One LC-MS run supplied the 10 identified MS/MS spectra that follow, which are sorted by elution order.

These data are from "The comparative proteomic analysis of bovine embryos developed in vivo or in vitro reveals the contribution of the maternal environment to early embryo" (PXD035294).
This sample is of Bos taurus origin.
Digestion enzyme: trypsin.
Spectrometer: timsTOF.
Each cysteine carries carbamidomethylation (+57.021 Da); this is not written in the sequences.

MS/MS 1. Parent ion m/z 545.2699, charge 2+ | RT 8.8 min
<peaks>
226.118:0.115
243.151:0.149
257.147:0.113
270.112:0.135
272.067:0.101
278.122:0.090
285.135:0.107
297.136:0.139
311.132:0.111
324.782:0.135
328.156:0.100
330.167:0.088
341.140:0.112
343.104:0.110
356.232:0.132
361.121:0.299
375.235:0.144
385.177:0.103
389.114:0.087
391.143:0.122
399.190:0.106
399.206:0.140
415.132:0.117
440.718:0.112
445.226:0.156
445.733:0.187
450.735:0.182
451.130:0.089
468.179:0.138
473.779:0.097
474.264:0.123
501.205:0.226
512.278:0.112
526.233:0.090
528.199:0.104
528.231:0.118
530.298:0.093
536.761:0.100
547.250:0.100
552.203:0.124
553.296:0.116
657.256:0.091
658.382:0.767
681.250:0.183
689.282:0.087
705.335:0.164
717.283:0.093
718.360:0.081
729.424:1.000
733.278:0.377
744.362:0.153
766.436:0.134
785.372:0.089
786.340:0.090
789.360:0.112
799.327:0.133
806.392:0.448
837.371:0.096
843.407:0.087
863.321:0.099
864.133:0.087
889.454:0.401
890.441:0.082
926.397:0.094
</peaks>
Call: AECALAQQAK
Confidence: 90%
Competing matches: none close
Modifications: only the fixed ones
Assignments:
<peaks>
226.118:0.115 (?)
243.151:0.149 (?)
257.147:0.113 (?)
270.112:0.135 (?)
272.067:0.101 (?)
278.122:0.090 (?)
285.135:0.107 (?)
297.136:0.139 (?)
311.132:0.111 (?)
324.782:0.135 (?)
328.156:0.100 (?)
330.167:0.088 (?)
341.140:0.112 (?)
343.104:0.110 (b3-H2O)
356.232:0.132 (?)
361.121:0.299 (b3)
375.235:0.144 (?)
385.177:0.103 (?)
389.114:0.087 (?)
391.143:0.122 (?)
399.190:0.106 (?)
399.206:0.140 (?)
415.132:0.117 (?)
440.718:0.112 (?)
445.226:0.156 (y8²⁺)
445.733:0.187 (?)
450.735:0.182 (?)
451.130:0.089 (?)
468.179:0.138 (?)
473.779:0.097 (?)
474.264:0.123 (y4)
501.205:0.226 (?)
512.278:0.112 (?)
526.233:0.090 (?)
528.199:0.104 (?)
528.231:0.118 (?)
530.298:0.093 (?)
536.761:0.100 (precursor-NH3²⁺)
547.250:0.100 (?)
552.203:0.124 (?)
553.296:0.116 (?)
657.256:0.091 (?)
658.382:0.767 (y6)
681.250:0.183 (?)
689.282:0.087 (?)
705.335:0.164 (?)
717.283:0.093 (?)
718.360:0.081 (?)
729.424:1.000 (y7)
733.278:0.377 (?)
744.362:0.153 (?)
766.436:0.134 (?)
785.372:0.089 (?)
786.340:0.090 (?)
789.360:0.112 (?)
799.327:0.133 (?)
806.392:0.448 (?)
837.371:0.096 (?)
843.407:0.087 (?)
863.321:0.099 (?)
864.133:0.087 (?)
889.454:0.401 (y8)
890.441:0.082 (?)
926.397:0.094 (b9-NH3)
</peaks>

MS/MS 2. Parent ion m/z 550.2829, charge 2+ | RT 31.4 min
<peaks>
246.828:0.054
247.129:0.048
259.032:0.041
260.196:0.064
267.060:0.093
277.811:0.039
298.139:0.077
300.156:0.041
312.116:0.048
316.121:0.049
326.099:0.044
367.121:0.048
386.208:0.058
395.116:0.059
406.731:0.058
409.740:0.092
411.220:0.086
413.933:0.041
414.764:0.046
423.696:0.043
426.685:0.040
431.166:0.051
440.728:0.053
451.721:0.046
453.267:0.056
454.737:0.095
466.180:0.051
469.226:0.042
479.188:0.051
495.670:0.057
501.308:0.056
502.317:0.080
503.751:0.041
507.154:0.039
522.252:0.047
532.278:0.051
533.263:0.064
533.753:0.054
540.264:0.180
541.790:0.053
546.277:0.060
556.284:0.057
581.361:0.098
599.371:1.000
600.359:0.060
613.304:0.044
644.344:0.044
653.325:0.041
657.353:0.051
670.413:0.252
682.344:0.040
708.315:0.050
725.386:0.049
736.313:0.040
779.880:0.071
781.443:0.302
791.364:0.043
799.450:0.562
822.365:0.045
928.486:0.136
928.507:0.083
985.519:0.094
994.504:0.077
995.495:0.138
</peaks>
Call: NGEEAPELLK
Confidence: 99%
Competing matches: none close
Modifications: none
Assignments:
<peaks>
246.828:0.054 (?)
247.129:0.048 (?)
259.032:0.041 (?)
260.196:0.064 (y2)
267.060:0.093 (?)
277.811:0.039 (?)
298.139:0.077 (EAP internal)
300.156:0.041 (?)
312.116:0.048 (?)
316.121:0.049 (?)
326.099:0.044 (?)
367.121:0.048 (?)
386.208:0.058 (?)
395.116:0.059 (?)
406.731:0.058 (?)
409.740:0.092 (?)
411.220:0.086 (APEL internal)
413.933:0.041 (?)
414.764:0.046 (?)
423.696:0.043 (?)
426.685:0.040 (?)
431.166:0.051 (?)
440.728:0.053 (?)
451.721:0.046 (?)
453.267:0.056 (PELL internal)
454.737:0.095 (?)
466.180:0.051 (?)
469.226:0.042 (?)
479.188:0.051 (?)
495.670:0.057 (?)
501.308:0.056 (?)
502.317:0.080 (y4)
503.751:0.041 (?)
507.154:0.039 (?)
522.252:0.047 (?)
532.278:0.051 (?)
533.263:0.064 (?)
533.753:0.054 (?)
540.264:0.180 (?)
541.790:0.053 (?)
546.277:0.060 (?)
556.284:0.057 (?)
581.361:0.098 (y5-H2O)
599.371:1.000 (y5)
600.359:0.060 (?)
613.304:0.044 (?)
644.344:0.044 (?)
653.325:0.041 (?)
657.353:0.051 (?)
670.413:0.252 (y6)
682.344:0.040 (?)
708.315:0.050 (?)
725.386:0.049 (?)
736.313:0.040 (?)
779.880:0.071 (?)
781.443:0.302 (y7-H2O)
791.364:0.043 (?)
799.450:0.562 (y7)
822.365:0.045 (b8-H2O)
928.486:0.136 (?)
928.507:0.083 (y8)
985.519:0.094 (y9)
994.504:0.077 (?)
995.495:0.138 (?)
</peaks>

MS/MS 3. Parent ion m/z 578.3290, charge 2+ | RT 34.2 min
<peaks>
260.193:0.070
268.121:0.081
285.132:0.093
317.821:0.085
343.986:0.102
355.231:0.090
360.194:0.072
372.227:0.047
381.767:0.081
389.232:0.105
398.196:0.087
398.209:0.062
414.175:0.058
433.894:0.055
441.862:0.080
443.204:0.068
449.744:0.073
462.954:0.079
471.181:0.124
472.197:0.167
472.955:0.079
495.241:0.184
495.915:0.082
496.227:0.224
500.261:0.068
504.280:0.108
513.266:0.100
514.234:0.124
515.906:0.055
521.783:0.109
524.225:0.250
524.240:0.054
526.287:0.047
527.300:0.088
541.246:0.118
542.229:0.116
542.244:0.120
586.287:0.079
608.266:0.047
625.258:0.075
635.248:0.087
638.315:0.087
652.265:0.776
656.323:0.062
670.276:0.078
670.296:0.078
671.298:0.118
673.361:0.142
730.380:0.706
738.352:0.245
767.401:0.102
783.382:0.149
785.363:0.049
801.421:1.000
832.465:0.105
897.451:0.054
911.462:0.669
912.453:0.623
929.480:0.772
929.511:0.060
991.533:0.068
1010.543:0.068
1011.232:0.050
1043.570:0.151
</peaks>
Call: LLQAGFHELK
Confidence: 99%
Competing matches: none close
Modifications: none
Assignments:
<peaks>
260.193:0.070 (y2)
268.121:0.081 (?)
285.132:0.093 (FH internal)
317.821:0.085 (?)
343.986:0.102 (?)
355.231:0.090 (b3)
360.194:0.072 (?)
372.227:0.047 (?)
381.767:0.081 (?)
389.232:0.105 (y3)
398.196:0.087 (?)
398.209:0.062 (?)
414.175:0.058 (FHE internal)
433.894:0.055 (?)
441.862:0.080 (?)
443.204:0.068 (?)
449.744:0.073 (?)
462.954:0.079 (?)
471.181:0.124 (?)
472.197:0.167 (?)
472.955:0.079 (?)
495.241:0.184 (?)
495.915:0.082 (?)
496.227:0.224 (?)
500.261:0.068 (?)
504.280:0.108 (?)
513.266:0.100 (y9-NH3²⁺)
514.234:0.124 (?)
515.906:0.055 (?)
521.783:0.109 (y9²⁺)
524.225:0.250 (?)
524.240:0.054 (?)
526.287:0.047 (y4)
527.300:0.088 (?)
541.246:0.118 (?)
542.229:0.116 (?)
542.244:0.120 (?)
586.287:0.079 (?)
608.266:0.047 (?)
625.258:0.075 (?)
635.248:0.087 (?)
638.315:0.087 (?)
652.265:0.776 (?)
656.323:0.062 (y5-NH3)
670.276:0.078 (?)
670.296:0.078 (?)
671.298:0.118 (?)
673.361:0.142 (y5)
730.380:0.706 (y6)
738.352:0.245 (?)
767.401:0.102 (b7)
783.382:0.149 (?)
785.363:0.049 (?)
801.421:1.000 (y7)
832.465:0.105 (?)
897.451:0.054 (?)
911.462:0.669 (y8-H2O)
912.453:0.623 (y8-NH3)
929.480:0.772 (y8)
929.511:0.060 (?)
991.533:0.068 (b9-H2O)
1010.543:0.068 (?)
1011.232:0.050 (?)
1043.570:0.151 (?)
</peaks>

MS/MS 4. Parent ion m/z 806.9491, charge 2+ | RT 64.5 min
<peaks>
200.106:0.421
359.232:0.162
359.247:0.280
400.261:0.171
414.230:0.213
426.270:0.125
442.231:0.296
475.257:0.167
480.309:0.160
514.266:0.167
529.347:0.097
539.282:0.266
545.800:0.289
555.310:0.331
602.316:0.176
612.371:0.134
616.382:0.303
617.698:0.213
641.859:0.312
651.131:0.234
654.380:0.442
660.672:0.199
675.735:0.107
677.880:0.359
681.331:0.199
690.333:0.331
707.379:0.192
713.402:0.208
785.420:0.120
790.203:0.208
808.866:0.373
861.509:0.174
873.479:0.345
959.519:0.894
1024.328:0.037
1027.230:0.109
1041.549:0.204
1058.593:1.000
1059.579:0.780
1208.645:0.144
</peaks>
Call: ELAQLVSQQSGLIAR
Confidence: 90%
Competing matches: none close
Modifications: none
Assignments:
<peaks>
200.106:0.421 (?)
359.232:0.162 (?)
359.247:0.280 (y3)
400.261:0.171 (?)
414.230:0.213 (?)
426.270:0.125 (LAQL internal)
442.231:0.296 (b4)
475.257:0.167 (?)
480.309:0.160 (?)
514.266:0.167 (?)
529.347:0.097 (y5)
539.282:0.266 (?)
545.800:0.289 (?)
555.310:0.331 (b5)
602.316:0.176 (?)
612.371:0.134 (?)
616.382:0.303 (y6)
617.698:0.213 (?)
641.859:0.312 (y12-NH3²⁺)
651.131:0.234 (?)
654.380:0.442 (b6)
660.672:0.199 (?)
675.735:0.107 (?)
677.880:0.359 (?)
681.331:0.199 (?)
690.333:0.331 (?)
707.379:0.192 (?)
713.402:0.208 (?)
785.420:0.120 (?)
790.203:0.208 (?)
808.866:0.373 (?)
861.509:0.174 (?)
873.479:0.345 (?)
959.519:0.894 (y9)
1024.328:0.037 (?)
1027.230:0.109 (?)
1041.549:0.204 (y10-NH3)
1058.593:1.000 (y10)
1059.579:0.780 (?)
1208.645:0.144 (?)
</peaks>

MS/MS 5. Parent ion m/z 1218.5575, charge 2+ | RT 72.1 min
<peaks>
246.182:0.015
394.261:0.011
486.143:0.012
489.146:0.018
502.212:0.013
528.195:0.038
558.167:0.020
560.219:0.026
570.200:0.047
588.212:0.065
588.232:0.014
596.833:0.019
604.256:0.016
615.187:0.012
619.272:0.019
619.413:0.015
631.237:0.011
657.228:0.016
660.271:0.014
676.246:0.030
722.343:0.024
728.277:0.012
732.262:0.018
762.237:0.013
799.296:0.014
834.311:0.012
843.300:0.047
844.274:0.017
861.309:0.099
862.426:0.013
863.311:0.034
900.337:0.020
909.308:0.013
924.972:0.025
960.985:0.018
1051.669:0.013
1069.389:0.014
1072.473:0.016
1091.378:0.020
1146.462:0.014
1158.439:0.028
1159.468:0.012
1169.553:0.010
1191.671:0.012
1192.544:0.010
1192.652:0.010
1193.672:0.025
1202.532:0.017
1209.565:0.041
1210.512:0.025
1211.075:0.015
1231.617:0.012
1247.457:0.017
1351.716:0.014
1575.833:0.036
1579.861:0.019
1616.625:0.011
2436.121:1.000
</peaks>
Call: EEDDVSGEPEASPSADTTILFVK
Confidence: 90%
Competing matches: none close
Modifications: none
Assignments:
<peaks>
246.182:0.015 (y2)
394.261:0.011 (?)
486.143:0.012 (?)
489.146:0.018 (b4)
502.212:0.013 (?)
528.195:0.038 (?)
558.167:0.020 (?)
560.219:0.026 (a5)
570.200:0.047 (b5-H2O)
588.212:0.065 (b5)
588.232:0.014 (?)
596.833:0.019 (?)
604.256:0.016 (?)
615.187:0.012 (?)
619.272:0.019 (?)
619.413:0.015 (y5)
631.237:0.011 (?)
657.228:0.016 (b6-H2O)
660.271:0.014 (?)
676.246:0.030 (?)
722.343:0.024 (?)
728.277:0.012 (?)
732.262:0.018 (b7)
762.237:0.013 (?)
799.296:0.014 (?)
834.311:0.012 (?)
843.300:0.047 (b8-H2O)
844.274:0.017 (?)
861.309:0.099 (b8)
862.426:0.013 (?)
863.311:0.034 (?)
900.337:0.020 (?)
909.308:0.013 (?)
924.972:0.025 (y18²⁺)
960.985:0.018 (?)
1051.669:0.013 (?)
1069.389:0.014 (b10-H2O)
1072.473:0.016 (?)
1091.378:0.020 (?)
1146.462:0.014 (?)
1158.439:0.028 (b11)
1159.468:0.012 (?)
1169.553:0.010 (?)
1191.671:0.012 (y11)
1192.544:0.010 (?)
1192.652:0.010 (?)
1193.672:0.025 (?)
1202.532:0.017 (?)
1209.565:0.041 (precursor-H2O²⁺)
1210.512:0.025 (?)
1211.075:0.015 (?)
1231.617:0.012 (?)
1247.457:0.017 (?)
1351.716:0.014 (?)
1575.833:0.036 (y15)
1579.861:0.019 (?)
1616.625:0.011 (?)
2436.121:1.000 (precursor)
</peaks>

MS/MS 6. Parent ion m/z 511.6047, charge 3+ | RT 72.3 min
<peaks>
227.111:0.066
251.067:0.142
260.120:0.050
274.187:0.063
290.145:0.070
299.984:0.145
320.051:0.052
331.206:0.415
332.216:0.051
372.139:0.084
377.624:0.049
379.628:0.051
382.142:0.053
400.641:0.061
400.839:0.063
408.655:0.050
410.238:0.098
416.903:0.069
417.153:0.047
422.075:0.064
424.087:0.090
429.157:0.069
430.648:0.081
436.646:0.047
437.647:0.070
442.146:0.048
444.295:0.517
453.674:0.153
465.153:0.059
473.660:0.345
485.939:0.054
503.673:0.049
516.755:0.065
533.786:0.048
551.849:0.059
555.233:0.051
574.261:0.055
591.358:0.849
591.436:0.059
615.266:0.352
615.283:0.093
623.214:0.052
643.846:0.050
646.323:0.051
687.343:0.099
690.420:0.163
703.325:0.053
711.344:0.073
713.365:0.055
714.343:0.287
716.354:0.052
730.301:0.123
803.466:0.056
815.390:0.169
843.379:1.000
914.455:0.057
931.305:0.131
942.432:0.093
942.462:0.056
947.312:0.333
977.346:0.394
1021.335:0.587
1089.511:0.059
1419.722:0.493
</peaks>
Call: LDDRDVEVFLGVR
Confidence: 99%
Competing matches: none close
Modifications: none
Assignments:
<peaks>
227.111:0.066 (?)
251.067:0.142 (?)
260.120:0.050 (?)
274.187:0.063 (y2)
290.145:0.070 (?)
299.984:0.145 (?)
320.051:0.052 (?)
331.206:0.415 (y3)
332.216:0.051 (?)
372.139:0.084 (?)
377.624:0.049 (?)
379.628:0.051 (?)
382.142:0.053 (?)
400.641:0.061 (?)
400.839:0.063 (?)
408.655:0.050 (?)
410.238:0.098 (y7²⁺)
416.903:0.069 (?)
417.153:0.047 (?)
422.075:0.064 (?)
424.087:0.090 (?)
429.157:0.069 (?)
430.648:0.081 (?)
436.646:0.047 (?)
437.647:0.070 (?)
442.146:0.048 (?)
444.295:0.517 (y4)
453.674:0.153 (?)
465.153:0.059 (?)
473.660:0.345 (?)
485.939:0.054 (?)
503.673:0.049 (?)
516.755:0.065 (?)
533.786:0.048 (?)
551.849:0.059 (?)
555.233:0.051 (?)
574.261:0.055 (?)
591.358:0.849 (y5)
591.436:0.059 (?)
615.266:0.352 (b5)
615.283:0.093 (?)
623.214:0.052 (?)
643.846:0.050 (y11-H2O²⁺)
646.323:0.051 (?)
687.343:0.099 (?)
690.420:0.163 (y6)
703.325:0.053 (?)
711.344:0.073 (?)
713.365:0.055 (?)
714.343:0.287 (b6)
716.354:0.052 (?)
730.301:0.123 (?)
803.466:0.056 (?)
815.390:0.169 (a7)
843.379:1.000 (b7)
914.455:0.057 (a8)
931.305:0.131 (?)
942.432:0.093 (?)
942.462:0.056 (b8)
947.312:0.333 (?)
977.346:0.394 (?)
1021.335:0.587 (?)
1089.511:0.059 (b9)
1419.722:0.493 (y12)
</peaks>

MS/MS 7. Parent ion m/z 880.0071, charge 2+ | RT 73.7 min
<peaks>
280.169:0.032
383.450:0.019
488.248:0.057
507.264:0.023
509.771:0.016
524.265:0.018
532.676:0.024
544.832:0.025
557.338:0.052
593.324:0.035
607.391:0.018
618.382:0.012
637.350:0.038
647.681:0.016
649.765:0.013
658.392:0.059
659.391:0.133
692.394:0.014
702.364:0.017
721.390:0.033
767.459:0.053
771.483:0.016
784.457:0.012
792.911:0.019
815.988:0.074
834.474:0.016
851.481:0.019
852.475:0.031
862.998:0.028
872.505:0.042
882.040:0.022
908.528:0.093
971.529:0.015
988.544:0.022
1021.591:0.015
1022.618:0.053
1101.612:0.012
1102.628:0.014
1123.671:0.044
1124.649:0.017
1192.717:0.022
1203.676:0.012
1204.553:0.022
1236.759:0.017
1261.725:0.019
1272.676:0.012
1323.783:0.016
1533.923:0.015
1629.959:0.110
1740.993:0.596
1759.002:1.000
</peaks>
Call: EPPLSLTIHLTSPVVR
Confidence: 90%
Competing matches: none close
Modifications: none
Assignments:
<peaks>
280.169:0.032 (?)
383.450:0.019 (?)
488.248:0.057 (?)
507.264:0.023 (?)
509.771:0.016 (?)
524.265:0.018 (b5)
532.676:0.024 (?)
544.832:0.025 (?)
557.338:0.052 (y5)
593.324:0.035 (?)
607.391:0.018 (?)
618.382:0.012 (y11²⁺)
637.350:0.038 (b6)
647.681:0.016 (?)
649.765:0.013 (?)
658.392:0.059 (y6)
659.391:0.133 (?)
692.394:0.014 (?)
702.364:0.017 (?)
721.390:0.033 (?)
767.459:0.053 (?)
771.483:0.016 (y7)
784.457:0.012 (?)
792.911:0.019 (?)
815.988:0.074 (?)
834.474:0.016 (?)
851.481:0.019 (b8)
852.475:0.031 (?)
862.998:0.028 (?)
872.505:0.042 (?)
882.040:0.022 (?)
908.528:0.093 (y8)
971.529:0.015 (?)
988.544:0.022 (b9)
1021.591:0.015 (?)
1022.618:0.053 (?)
1101.612:0.012 (b10)
1102.628:0.014 (?)
1123.671:0.044 (?)
1124.649:0.017 (?)
1192.717:0.022 (?)
1203.676:0.012 (?)
1204.553:0.022 (?)
1236.759:0.017 (?)
1261.725:0.019 (?)
1272.676:0.012 (?)
1323.783:0.016 (?)
1533.923:0.015 (?)
1629.959:0.110 (y15)
1740.993:0.596 (?)
1759.002:1.000 (precursor)
</peaks>

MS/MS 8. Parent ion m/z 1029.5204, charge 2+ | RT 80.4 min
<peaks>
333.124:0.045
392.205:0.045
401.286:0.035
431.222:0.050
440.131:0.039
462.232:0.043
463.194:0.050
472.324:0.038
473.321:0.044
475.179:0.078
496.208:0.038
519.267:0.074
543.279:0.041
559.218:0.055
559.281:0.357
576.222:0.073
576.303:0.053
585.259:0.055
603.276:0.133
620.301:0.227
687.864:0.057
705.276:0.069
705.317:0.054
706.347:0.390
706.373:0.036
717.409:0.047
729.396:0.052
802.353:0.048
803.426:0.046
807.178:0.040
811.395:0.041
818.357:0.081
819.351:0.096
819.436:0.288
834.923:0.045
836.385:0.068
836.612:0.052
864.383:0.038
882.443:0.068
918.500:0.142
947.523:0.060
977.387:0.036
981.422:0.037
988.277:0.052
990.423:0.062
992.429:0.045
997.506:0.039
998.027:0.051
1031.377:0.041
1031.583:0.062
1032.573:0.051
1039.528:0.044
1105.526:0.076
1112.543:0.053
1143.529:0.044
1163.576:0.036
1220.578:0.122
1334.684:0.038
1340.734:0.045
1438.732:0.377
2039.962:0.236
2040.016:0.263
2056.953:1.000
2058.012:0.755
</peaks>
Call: YINAGTPM[Oxidation]YLVIFPEGTR
Confidence: 90%
Competing matches: none close
Modifications: oxidation on M8
Assignments:
<peaks>
333.124:0.045 (?)
392.205:0.045 (?)
401.286:0.035 (?)
431.222:0.050 (?)
440.131:0.039 (?)
462.232:0.043 (b4)
463.194:0.050 (?)
472.324:0.038 (?)
473.321:0.044 (?)
475.179:0.078 (?)
496.208:0.038 (?)
519.267:0.074 (?)
543.279:0.041 (?)
559.218:0.055 (?)
559.281:0.357 (y5)
576.222:0.073 (?)
576.303:0.053 (?)
585.259:0.055 (?)
603.276:0.133 (b6-NH3)
620.301:0.227 (b6)
687.864:0.057 (?)
705.276:0.069 (?)
705.317:0.054 (?)
706.347:0.390 (y6)
706.373:0.036 (?)
717.409:0.047 (?)
729.396:0.052 (?)
802.353:0.048 (?)
803.426:0.046 (?)
807.178:0.040 (?)
811.395:0.041 (?)
818.357:0.081 (?)
819.351:0.096 (?)
819.436:0.288 (y7)
834.923:0.045 (?)
836.385:0.068 (?)
836.612:0.052 (?)
864.383:0.038 (b8)
882.443:0.068 (y16-H2O²⁺)
918.500:0.142 (y8)
947.523:0.060 (?)
977.387:0.036 (?)
981.422:0.037 (?)
988.277:0.052 (?)
990.423:0.062 (?)
992.429:0.045 (?)
997.506:0.039 (?)
998.027:0.051 (?)
1031.377:0.041 (?)
1031.583:0.062 (y9)
1032.573:0.051 (?)
1039.528:0.044 (?)
1105.526:0.076 (?)
1112.543:0.053 (?)
1143.529:0.044 (?)
1163.576:0.036 (?)
1220.578:0.122 (?)
1334.684:0.038 (b12-H2O)
1340.734:0.045 (?)
1438.732:0.377 (y12)
2039.962:0.236 (?)
2040.016:0.263 (?)
2056.953:1.000 (?)
2058.012:0.755 (precursor)
</peaks>
Probable second peptide in the scan: STNGDTFLGGEDFDQALLR [z=2] - y3 401.286, y4 472.324, b5 475.179, b6 576.222, y11 1220.578

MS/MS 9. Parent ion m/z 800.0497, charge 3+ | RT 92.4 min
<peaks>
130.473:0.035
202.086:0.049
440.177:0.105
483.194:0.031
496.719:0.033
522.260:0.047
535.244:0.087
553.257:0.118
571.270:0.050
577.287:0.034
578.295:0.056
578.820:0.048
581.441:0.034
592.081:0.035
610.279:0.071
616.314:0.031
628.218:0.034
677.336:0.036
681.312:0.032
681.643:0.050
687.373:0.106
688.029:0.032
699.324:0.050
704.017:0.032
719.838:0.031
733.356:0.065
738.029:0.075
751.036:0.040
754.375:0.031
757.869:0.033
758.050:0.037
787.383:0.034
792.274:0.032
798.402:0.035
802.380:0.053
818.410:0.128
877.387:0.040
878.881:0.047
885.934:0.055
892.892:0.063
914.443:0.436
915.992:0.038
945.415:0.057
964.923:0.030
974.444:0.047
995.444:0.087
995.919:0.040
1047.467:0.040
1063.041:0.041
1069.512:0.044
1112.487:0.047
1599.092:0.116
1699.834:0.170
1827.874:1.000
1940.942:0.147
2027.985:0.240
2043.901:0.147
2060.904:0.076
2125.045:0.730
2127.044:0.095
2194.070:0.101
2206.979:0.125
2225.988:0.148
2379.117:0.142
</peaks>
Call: EGSPSLGAVGQEMLSHMAQELAR
Confidence: 90%
Competing matches: none close
Modifications: none
Assignments:
<peaks>
130.473:0.035 (?)
202.086:0.049 (?)
440.177:0.105 (b5-H2O)
483.194:0.031 (?)
496.719:0.033 (?)
522.260:0.047 (?)
535.244:0.087 (?)
553.257:0.118 (b6-H2O)
571.270:0.050 (b6)
577.287:0.034 (?)
578.295:0.056 (y10²⁺)
578.820:0.048 (?)
581.441:0.034 (?)
592.081:0.035 (?)
610.279:0.071 (b7-H2O)
616.314:0.031 (?)
628.218:0.034 (?)
677.336:0.036 (?)
681.312:0.032 (b8-H2O)
681.643:0.050 (?)
687.373:0.106 (y6)
688.029:0.032 (?)
699.324:0.050 (b8)
704.017:0.032 (?)
719.838:0.031 (?)
733.356:0.065 (?)
738.029:0.075 (y21³⁺)
751.036:0.040 (?)
754.375:0.031 (?)
757.869:0.033 (?)
758.050:0.037 (?)
787.383:0.034 (?)
792.274:0.032 (?)
798.402:0.035 (b9)
802.380:0.053 (?)
818.410:0.128 (y7)
877.387:0.040 (?)
878.881:0.047 (?)
885.934:0.055 (y16²⁺)
892.892:0.063 (?)
914.443:0.436 (y17²⁺)
915.992:0.038 (?)
945.415:0.057 (?)
964.923:0.030 (?)
974.444:0.047 (?)
995.444:0.087 (?)
995.919:0.040 (?)
1047.467:0.040 (?)
1063.041:0.041 (y20²⁺)
1069.512:0.044 (?)
1112.487:0.047 (?)
1599.092:0.116 (?)
1699.834:0.170 (y15)
1827.874:1.000 (y17)
1940.942:0.147 (y18)
2027.985:0.240 (y19)
2043.901:0.147 (?)
2060.904:0.076 (?)
2125.045:0.730 (y20)
2127.044:0.095 (?)
2194.070:0.101 (y21-H2O)
2206.979:0.125 (b22-NH3)
2225.988:0.148 (?)
2379.117:0.142 (?)
</peaks>

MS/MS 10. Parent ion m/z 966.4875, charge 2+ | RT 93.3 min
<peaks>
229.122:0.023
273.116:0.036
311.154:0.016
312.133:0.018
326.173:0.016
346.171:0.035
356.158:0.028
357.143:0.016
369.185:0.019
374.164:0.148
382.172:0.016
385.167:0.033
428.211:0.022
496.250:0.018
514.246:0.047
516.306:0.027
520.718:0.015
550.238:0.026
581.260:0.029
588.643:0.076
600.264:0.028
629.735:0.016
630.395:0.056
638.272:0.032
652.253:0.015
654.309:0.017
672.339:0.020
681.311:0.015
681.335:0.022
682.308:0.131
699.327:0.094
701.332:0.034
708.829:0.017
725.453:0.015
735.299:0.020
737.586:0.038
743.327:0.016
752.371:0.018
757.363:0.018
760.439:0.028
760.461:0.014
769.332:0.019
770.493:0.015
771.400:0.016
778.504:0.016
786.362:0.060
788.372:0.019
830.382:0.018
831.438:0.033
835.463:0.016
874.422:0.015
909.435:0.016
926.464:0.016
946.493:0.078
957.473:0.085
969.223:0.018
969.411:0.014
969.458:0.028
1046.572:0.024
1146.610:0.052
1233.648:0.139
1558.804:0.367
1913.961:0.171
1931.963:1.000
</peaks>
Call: TGNTPEVSTVDAMLDLIR
Confidence: 90%
Competing matches: none close
Modifications: none
Assignments:
<peaks>
229.122:0.023 (?)
273.116:0.036 (b3)
311.154:0.016 (?)
312.133:0.018 (?)
326.173:0.016 (?)
346.171:0.035 (a4)
356.158:0.028 (b4-H2O)
357.143:0.016 (b4-NH3)
369.185:0.019 (?)
374.164:0.148 (b4)
382.172:0.016 (?)
385.167:0.033 (?)
428.211:0.022 (?)
496.250:0.018 (?)
514.246:0.047 (PEVST internal)
516.306:0.027 (y4)
520.718:0.015 (?)
550.238:0.026 (?)
581.260:0.029 (?)
588.643:0.076 (?)
600.264:0.028 (b6)
629.735:0.016 (?)
630.395:0.056 (?)
638.272:0.032 (?)
652.253:0.015 (?)
654.309:0.017 (?)
672.339:0.020 (?)
681.311:0.015 (b7-H2O)
681.335:0.022 (?)
682.308:0.131 (b7-NH3)
699.327:0.094 (b7)
701.332:0.034 (?)
708.829:0.017 (?)
725.453:0.015 (?)
735.299:0.020 (?)
737.586:0.038 (?)
743.327:0.016 (?)
752.371:0.018 (?)
757.363:0.018 (?)
760.439:0.028 (y6)
760.461:0.014 (?)
769.332:0.019 (b8-NH3)
770.493:0.015 (?)
771.400:0.016 (y14-NH3²⁺)
778.504:0.016 (?)
786.362:0.060 (b8)
788.372:0.019 (?)
830.382:0.018 (?)
831.438:0.033 (?)
835.463:0.016 (?)
874.422:0.015 (?)
909.435:0.016 (?)
926.464:0.016 (?)
946.493:0.078 (y8)
957.473:0.085 (precursor-H2O²⁺)
969.223:0.018 (?)
969.411:0.014 (?)
969.458:0.028 (b10-NH3)
1046.572:0.024 (?)
1146.610:0.052 (y10)
1233.648:0.139 (y11)
1558.804:0.367 (y14)
1913.961:0.171 (?)
1931.963:1.000 (precursor)
</peaks>